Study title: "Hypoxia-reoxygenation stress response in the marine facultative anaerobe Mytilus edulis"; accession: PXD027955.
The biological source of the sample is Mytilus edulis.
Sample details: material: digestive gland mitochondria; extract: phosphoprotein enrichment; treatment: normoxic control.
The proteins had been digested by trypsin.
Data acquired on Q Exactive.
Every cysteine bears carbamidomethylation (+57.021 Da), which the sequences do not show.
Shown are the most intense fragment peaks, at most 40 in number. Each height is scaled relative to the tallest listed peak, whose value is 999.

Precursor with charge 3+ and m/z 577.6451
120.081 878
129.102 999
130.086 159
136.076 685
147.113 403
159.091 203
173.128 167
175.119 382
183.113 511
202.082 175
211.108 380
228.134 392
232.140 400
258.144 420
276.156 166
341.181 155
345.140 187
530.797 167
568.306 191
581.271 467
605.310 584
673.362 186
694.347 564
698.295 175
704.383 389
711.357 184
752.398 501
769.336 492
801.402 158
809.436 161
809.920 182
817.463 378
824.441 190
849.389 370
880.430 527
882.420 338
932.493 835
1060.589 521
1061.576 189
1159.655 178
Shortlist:
  LNSAADVKDIVSEIEK (very strong)
Modified residues: none; Precursor mass error: +2.1 ppm; Intensity explained: 47%; Bond coverage: 10 of 15; Source protein: RANGAP1 (MEDL_33489, A0A8S3SIB2); Residues: 67-82; Neutral mass: 1729.913 Da
Peak labels:
129.102  y1-H2O
130.086  y1-NH3
147.113  y1
211.108  b2-NH3
228.134  b2
258.144  y2-H2O
276.156  y2
345.140  int SAAD
530.797  y9^2
605.310  y5
673.362  y12^2
704.383  y6
752.398  y14^2
817.463  y7
932.493  y8
1060.589  y9
1159.655  y10